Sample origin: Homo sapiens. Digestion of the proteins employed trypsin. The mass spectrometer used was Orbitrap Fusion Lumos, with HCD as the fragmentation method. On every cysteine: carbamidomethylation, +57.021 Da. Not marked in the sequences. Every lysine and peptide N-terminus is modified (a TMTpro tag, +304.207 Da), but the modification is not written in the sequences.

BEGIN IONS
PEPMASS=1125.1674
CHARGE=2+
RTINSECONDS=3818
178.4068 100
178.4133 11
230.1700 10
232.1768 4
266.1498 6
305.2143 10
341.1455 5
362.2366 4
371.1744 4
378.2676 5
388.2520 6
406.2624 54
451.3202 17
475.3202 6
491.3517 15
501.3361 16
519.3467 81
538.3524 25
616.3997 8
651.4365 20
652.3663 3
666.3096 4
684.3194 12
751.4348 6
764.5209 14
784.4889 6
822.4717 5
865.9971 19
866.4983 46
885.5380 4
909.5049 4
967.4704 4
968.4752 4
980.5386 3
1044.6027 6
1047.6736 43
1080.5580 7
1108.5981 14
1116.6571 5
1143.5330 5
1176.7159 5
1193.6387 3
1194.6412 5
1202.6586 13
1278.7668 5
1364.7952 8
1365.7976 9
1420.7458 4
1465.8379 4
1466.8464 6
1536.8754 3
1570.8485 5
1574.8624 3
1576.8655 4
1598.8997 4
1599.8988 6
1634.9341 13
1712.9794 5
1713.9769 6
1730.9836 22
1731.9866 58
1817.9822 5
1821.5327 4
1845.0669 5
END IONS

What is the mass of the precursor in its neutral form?
2248.320 Da, i.e. (m/z − 1.00728) × 2.

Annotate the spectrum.
* 451.3202 = y1
* 538.3524 = y2
* 651.4365 = y3
* 764.5209 = y4
* 1047.6736 = y7
* 1176.7159 = y8
* 1364.7952 = y10
* 1465.8379 = y11
* 1536.8754 = y12
* 1730.9836 = y14
* 865.9971 = y14++
* 406.2624 = b1
* 519.3467 = b2
* 616.3997 = b3
* 784.4889 = b5
* 885.5380 = b6
* 1202.6586 = b9
* 1598.8997 = b13
* 1712.9794 = y14-H2O
* 501.3361 = b2-H2O
* 378.2676 = a1
* 491.3517 = a2
* 1116.6571 = parent-NH3++
* 266.1498 = PPA internal
* 305.2143 = whole tag
* 1365.7976 = y10 13C
* 1466.8464 = y11 13C
* 1599.8988 = b13 13C
* 1713.9769 = y14-H2O 13C

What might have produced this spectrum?
TLPPATSTEPSVILSK
Confidence: very strong

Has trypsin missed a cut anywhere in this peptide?
Missed cleavages: none.

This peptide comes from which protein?
Protein LYRIC (MTDH, Q86UE4), residues 511 to 526.

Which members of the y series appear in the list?
y1, y2, y3, y4, y7, y8, y10, y11, y12 and y14.

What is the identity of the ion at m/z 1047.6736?
Assignment for m/z 1047.6736: y7, i.e. the last 7 residues (PSVILSK), charge 1+.